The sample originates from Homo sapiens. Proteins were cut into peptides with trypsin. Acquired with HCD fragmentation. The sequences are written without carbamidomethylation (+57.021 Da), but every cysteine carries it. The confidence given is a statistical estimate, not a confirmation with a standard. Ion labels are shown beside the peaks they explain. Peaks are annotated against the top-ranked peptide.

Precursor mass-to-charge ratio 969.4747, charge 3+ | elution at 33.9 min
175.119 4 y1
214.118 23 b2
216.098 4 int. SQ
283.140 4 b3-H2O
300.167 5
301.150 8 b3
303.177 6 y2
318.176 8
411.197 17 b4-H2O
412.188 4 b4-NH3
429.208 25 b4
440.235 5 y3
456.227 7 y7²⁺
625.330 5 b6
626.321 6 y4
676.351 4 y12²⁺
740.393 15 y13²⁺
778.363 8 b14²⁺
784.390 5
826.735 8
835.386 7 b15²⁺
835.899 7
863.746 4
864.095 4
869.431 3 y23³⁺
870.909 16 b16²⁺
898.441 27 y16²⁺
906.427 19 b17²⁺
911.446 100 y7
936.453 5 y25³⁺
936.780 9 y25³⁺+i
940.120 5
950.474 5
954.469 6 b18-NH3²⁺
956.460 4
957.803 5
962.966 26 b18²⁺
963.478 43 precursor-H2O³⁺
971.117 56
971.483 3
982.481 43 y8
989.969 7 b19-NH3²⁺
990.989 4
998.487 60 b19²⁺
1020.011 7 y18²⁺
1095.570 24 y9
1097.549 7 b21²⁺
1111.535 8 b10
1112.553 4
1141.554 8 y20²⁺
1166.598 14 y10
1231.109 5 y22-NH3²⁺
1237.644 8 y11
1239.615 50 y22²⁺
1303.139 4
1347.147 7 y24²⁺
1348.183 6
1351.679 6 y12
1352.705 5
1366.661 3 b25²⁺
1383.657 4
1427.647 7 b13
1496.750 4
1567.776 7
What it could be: {"VNSQPVNEKDSNDKNAALAPTSWHQR": "almost certain"}
Modified residues: none | Calculated mass: 2905.4067 Da | Matched intensity: 81% | Source protein: Protein cordon-bleu (COBL, O75128) | Stretches of unproven order: P5-V6, N7-E8, K9-D10, S11-D13, P20-T21